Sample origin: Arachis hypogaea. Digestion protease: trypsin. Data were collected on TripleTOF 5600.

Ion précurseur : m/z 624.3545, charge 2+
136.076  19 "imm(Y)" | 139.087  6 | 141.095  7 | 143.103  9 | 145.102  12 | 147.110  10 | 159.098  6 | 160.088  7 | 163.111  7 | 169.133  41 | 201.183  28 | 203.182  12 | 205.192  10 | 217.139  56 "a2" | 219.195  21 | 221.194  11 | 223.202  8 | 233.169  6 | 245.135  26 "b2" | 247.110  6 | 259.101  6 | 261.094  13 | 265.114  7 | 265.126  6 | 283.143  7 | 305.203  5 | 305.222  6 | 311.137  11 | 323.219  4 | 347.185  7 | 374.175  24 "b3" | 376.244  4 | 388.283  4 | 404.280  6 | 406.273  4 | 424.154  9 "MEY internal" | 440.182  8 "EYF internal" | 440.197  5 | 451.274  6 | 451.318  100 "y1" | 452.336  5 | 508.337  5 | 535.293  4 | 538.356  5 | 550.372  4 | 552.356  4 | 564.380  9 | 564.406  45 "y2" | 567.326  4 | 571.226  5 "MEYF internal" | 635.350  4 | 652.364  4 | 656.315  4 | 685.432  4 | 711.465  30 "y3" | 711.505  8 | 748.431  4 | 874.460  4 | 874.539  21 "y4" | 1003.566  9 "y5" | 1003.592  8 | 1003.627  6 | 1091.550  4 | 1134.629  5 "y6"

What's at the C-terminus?
The residue is lysine (K).

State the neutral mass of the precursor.
1246.694 Da; that is (m/z − 1.00728) times 2.

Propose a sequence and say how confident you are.
IMEYFIK(itraq8) (confident)

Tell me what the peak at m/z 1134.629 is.
The ion at m/z 1134.629 is y6, corresponding to the last 6 residues (MEYFIK), charge 1+.

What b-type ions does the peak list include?
b2 and b3.